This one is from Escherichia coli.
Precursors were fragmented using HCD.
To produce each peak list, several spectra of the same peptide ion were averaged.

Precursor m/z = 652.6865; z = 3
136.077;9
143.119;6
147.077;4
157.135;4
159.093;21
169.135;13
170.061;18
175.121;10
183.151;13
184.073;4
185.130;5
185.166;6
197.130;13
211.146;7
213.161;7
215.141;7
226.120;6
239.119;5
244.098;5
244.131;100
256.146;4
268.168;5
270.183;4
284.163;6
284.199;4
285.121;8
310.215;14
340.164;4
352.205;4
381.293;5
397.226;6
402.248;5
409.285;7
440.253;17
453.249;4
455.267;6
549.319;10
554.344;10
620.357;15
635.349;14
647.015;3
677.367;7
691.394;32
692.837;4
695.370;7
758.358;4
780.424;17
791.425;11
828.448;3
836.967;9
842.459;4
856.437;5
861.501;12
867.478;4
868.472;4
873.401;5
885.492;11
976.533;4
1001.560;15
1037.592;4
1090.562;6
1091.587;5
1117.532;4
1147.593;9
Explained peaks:
ion	m/z
y1	175.121
y3	402.248
y4	549.319
y5	620.357
y6	691.394
y8	861.501
y9	976.533
y11	1147.593
y14++	695.370
y16++	780.424
y17++	836.967
y18++	885.492
b3	397.226
y17-NH3++	828.448
a2	256.146
prec-NH3+++	647.015
internal-PIG	268.168
internal-IGL	284.199
immonium W	159.093
Proposed peptide: WPIGLGGKGNDGIAAFVQR
Estimated probability: 0.99
PTMs: none
Elemental formula: C89H138N26O24
Calculated mass: 1955.0377 Da
Protein match: Phosphate-binding protein PstS (pstS, P0AG82)
Position in protein: 193-211
Protein's organism: Escherichia coli
Residues whose order the peaks leave open: G4-L5, G6-K8, G9-N10, G12-I13, V17-Q18